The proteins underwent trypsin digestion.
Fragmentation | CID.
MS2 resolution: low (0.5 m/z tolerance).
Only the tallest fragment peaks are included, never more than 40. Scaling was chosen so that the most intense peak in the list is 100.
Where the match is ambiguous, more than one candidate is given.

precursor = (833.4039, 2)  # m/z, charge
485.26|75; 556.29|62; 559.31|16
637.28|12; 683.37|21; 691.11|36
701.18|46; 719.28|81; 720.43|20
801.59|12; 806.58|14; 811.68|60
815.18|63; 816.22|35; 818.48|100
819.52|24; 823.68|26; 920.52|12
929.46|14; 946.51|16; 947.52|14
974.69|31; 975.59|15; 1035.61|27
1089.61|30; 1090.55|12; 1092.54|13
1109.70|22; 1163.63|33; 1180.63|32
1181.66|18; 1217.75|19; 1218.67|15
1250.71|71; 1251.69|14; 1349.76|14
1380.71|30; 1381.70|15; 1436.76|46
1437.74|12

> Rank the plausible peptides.
- TQSVSQDEMTDIALK	high, 99%

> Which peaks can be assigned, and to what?
719.28 [y13^2], 485.26 [b5-H2O], 1250.71 [y11], 1436.76 [y13], 1163.63 [y10], 1089.61 [b10-H2O], 1035.61 [y9], 559.31 [y5], 1349.76 [y12], 1251.69 [y11 isotope], 1437.74 [y13 isotope], 920.52 [y8]

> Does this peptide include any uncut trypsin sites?
The peptide contains none.

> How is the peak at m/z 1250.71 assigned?
m/z 1250.71 is labelled y11, which refers to the last 11 residues (SQDEMTDIALK), charge 1+.

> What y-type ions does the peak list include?
y5, y8, y9, y10, y11, y12 and y13.